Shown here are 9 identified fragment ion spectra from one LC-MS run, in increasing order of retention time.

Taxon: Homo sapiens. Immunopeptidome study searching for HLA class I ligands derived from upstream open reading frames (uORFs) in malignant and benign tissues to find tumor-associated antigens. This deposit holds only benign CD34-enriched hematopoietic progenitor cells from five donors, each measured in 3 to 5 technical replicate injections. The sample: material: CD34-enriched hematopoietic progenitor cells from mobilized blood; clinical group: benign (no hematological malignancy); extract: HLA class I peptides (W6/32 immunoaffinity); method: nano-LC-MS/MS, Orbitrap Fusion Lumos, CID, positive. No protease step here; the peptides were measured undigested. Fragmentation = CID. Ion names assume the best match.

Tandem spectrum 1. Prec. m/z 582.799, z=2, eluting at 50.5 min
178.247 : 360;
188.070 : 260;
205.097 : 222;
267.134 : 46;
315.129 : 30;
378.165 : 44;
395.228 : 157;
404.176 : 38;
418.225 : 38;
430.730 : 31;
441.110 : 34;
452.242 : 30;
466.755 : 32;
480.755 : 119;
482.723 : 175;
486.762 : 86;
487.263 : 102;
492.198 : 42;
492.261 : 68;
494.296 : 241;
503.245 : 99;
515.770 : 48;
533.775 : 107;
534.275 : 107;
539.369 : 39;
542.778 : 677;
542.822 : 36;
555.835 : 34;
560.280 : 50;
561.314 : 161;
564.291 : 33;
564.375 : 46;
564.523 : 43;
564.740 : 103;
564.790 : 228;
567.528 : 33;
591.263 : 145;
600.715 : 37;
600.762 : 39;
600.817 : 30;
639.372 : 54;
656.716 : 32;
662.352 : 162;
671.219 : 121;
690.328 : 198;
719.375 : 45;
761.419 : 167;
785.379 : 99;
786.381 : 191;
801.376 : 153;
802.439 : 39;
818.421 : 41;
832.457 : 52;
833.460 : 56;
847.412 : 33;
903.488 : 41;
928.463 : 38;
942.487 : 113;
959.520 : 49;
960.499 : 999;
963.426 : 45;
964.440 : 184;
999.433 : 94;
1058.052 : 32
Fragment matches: y1 at 205.097 | y5 at 662.352 | y6 at 761.419 | y7 at 832.457 | y8 at 903.488 | b5 at 404.176 | b6 at 503.245 | b9 at 847.412 | b10 at 960.499 | b10^2 at 480.755 | y9-H2O^2 at 486.762 | b4-H2O at 315.129 | b10-H2O at 942.487 | y9-H2O^2 13C at 487.263
Assignment: SSSAAVKDTLW (99%)
Monoisotopic mass: 1163.5823 Da | Intensity explained: 31%

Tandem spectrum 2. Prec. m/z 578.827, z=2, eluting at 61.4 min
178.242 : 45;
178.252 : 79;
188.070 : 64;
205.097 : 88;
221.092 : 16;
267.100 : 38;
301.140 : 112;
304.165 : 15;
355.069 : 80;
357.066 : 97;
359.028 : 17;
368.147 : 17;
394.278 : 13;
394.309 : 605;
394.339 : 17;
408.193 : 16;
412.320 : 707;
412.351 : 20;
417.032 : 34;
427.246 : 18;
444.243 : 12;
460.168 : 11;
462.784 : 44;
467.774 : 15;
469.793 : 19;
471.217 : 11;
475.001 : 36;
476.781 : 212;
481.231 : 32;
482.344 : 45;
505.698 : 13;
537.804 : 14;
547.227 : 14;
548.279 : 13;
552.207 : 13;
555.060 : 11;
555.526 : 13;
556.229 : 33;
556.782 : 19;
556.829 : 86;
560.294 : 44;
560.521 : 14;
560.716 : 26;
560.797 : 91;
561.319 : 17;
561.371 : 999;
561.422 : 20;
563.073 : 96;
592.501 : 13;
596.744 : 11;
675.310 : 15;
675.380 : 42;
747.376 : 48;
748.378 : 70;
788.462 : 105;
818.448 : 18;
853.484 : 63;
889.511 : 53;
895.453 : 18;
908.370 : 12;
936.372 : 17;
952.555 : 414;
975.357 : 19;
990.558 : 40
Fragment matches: y1 at 205.097 | y2 at 304.165 | y5 at 675.310 | b4 at 482.344 | b7 at 853.484 | b7^2 at 427.246 | b8 at 952.555 | b8^2 at 476.781 | b8-H2O^2 at 467.774
Assignment: RILVDQQVW (90%)
Monoisotopic mass: 1155.6400 Da | Intensity explained: 18%

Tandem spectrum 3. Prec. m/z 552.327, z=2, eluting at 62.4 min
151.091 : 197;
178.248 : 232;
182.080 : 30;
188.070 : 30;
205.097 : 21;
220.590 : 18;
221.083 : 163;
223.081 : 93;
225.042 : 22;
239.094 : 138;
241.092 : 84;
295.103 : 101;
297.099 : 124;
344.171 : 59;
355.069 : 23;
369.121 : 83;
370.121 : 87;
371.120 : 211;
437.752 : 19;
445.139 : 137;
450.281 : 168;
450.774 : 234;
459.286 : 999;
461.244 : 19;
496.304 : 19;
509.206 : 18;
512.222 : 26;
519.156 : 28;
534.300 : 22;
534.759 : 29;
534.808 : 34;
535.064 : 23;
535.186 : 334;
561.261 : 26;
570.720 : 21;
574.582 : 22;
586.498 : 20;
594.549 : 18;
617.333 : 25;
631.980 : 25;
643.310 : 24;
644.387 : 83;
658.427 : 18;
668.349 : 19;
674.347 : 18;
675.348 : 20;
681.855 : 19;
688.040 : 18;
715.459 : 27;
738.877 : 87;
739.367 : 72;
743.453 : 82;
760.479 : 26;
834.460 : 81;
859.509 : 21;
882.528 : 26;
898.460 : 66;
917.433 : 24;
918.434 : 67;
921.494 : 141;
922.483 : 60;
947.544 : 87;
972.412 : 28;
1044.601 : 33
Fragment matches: y1 at 205.097 | y7 at 834.460 | y8 at 947.544 | b6 at 644.387 | b7 at 743.453 | b8^2 at 450.281 | y2-NH3 at 344.171 | b8-NH3 at 882.528 | a7 at 715.459
Assignment: RLFGAVVRW (90%)
Monoisotopic mass: 1102.6400 Da | Intensity explained: 12%

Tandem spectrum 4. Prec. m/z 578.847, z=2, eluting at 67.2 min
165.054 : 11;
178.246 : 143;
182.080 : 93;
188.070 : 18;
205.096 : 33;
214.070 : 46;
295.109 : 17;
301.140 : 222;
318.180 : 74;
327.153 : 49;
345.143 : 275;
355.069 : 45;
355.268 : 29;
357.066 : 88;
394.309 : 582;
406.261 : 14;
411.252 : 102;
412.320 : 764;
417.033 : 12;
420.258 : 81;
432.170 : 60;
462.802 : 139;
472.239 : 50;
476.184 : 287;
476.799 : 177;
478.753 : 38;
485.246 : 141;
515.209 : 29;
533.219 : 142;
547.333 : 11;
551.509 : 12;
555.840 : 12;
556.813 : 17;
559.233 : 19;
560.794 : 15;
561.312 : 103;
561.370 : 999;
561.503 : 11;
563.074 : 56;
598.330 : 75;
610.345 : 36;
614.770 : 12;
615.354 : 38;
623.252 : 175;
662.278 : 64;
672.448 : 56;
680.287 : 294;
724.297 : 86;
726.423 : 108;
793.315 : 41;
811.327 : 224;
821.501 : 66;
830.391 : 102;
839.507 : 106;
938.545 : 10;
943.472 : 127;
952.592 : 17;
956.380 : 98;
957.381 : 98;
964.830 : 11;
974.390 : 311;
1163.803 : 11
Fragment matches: y1 at 205.096 | y2 at 318.180 | y5 at 672.448 | b5 at 485.246 | b6 at 598.330 | b7 at 726.423 | b8 at 839.507 | b8^2 at 420.258 | b9 at 952.592 | b9^2 at 476.799 | b8-H2O at 821.501 | b8-H2O^2 at 411.252
Assignment: RGVGDIKILW (90%)
Monoisotopic mass: 1155.6764 Da | Intensity explained: 14%
Likely co-fragmented peptide: SSEQTFMYY, charge 2, m/z 578.24; its peaks: y1 at 182.080 | y2 at 345.143 | b4 at 432.170 | y3 at 476.184 | b5 at 533.219 | y4 at 623.252 | b6 at 680.287 | y5 at 724.297 | b7 at 811.327 | b8 at 974.390

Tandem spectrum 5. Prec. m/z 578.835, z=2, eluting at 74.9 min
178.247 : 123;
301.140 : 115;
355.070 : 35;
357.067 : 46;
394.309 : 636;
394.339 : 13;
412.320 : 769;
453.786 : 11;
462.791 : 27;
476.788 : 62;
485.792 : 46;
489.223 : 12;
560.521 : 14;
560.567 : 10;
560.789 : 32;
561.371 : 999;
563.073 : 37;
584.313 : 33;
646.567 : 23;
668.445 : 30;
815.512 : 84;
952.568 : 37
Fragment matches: y3 at 489.223 | b6 at 668.445 | b7 at 815.512 | b8 at 952.568 | b8^2 at 476.788
Assignment: ATIRLIFHW (90%)
Monoisotopic mass: 1155.6553 Da | Intensity explained: 7%

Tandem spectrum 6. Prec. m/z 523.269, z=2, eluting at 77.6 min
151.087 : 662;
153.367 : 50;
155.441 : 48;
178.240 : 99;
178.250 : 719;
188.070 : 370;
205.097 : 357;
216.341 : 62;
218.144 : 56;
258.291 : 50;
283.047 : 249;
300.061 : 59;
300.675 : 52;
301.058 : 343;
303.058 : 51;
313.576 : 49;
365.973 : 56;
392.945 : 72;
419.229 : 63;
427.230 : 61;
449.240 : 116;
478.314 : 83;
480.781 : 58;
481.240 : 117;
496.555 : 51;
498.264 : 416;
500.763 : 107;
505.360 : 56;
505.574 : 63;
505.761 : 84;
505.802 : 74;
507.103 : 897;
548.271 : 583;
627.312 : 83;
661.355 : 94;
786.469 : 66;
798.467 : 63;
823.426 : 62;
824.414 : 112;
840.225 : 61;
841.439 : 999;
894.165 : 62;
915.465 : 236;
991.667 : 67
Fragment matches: y1 at 205.097 | y3 at 419.229 | y4 at 548.271 | y5 at 661.355 | b6 at 498.264 | b7 at 627.312 | b9 at 841.439 | b6-NH3 at 481.240 | b9-H2O at 823.426 | b9-NH3 at 824.414
Assignment: AAAGNIETLW (90%)
Monoisotopic mass: 1044.5240 Da | Intensity explained: 35%

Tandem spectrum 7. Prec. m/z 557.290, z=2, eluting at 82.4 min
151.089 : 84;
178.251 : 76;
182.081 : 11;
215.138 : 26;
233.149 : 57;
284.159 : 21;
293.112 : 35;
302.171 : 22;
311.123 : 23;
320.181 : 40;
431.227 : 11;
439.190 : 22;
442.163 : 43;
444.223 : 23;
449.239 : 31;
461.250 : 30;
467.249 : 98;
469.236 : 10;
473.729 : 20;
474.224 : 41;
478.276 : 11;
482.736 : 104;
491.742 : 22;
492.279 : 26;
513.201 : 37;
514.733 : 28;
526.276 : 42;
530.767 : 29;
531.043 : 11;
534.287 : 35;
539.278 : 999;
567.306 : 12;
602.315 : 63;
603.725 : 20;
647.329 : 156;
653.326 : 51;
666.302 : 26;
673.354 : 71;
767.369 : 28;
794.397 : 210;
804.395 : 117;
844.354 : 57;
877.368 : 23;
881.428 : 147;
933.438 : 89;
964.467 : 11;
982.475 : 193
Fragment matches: y2 at 233.149 | y3 at 320.181 | y4 at 467.249 | y5 at 653.326 | y6 at 767.369 | b4 at 461.250 | b5 at 647.329 | b6 at 794.397 | b7 at 881.428 | b8 at 982.475 | b8^2 at 491.742 | y2-H2O at 215.138 | y3-H2O at 302.171 | y4-H2O at 449.239 | b4-NH3 at 444.223 | b8-H2O at 964.467 | b8-H2O^2 at 482.736
Assignment: KAFNWFSTL (99%)
Monoisotopic mass: 1112.5655 Da | Intensity explained: 37%

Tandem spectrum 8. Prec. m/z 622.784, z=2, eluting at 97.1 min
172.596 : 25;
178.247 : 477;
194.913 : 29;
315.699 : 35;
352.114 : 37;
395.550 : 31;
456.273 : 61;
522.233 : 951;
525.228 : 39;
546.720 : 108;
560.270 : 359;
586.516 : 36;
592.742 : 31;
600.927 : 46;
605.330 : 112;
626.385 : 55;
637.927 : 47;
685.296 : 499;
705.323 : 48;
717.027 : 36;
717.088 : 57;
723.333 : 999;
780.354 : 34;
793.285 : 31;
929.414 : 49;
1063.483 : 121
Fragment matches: y4 at 522.233 | y5 at 685.296 | y7 at 929.414 | b5 at 560.270 | b6 at 723.333 | b7 at 780.354 | b9 at 1063.483 | b6-H2O at 705.323
Assignment: ISDPFYGPWY (99%)
Monoisotopic mass: 1243.5550 Da | Intensity explained: 70%

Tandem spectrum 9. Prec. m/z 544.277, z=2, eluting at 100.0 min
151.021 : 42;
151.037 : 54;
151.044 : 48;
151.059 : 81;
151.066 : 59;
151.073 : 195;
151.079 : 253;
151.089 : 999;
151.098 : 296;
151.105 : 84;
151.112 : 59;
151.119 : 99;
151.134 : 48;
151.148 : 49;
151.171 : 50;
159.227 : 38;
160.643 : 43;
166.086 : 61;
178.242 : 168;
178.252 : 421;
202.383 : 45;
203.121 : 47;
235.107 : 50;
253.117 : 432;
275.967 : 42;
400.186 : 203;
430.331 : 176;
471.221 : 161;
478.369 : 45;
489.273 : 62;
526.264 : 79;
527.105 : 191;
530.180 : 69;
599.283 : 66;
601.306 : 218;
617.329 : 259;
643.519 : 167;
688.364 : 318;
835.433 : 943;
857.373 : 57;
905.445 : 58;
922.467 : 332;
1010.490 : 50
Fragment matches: y1 at 166.086 | y2 at 253.117 | y3 at 400.186 | y4 at 471.221 | y5 at 599.283 | b4 at 489.273 | b5 at 617.329 | b6 at 688.364 | b7 at 835.433 | b8 at 922.467 | y2-H2O at 235.107 | y7-H2O at 857.373 | b8-NH3 at 905.445
Assignment: VLFEQAFSF (99%)
Monoisotopic mass: 1086.5386 Da | Intensity explained: 42%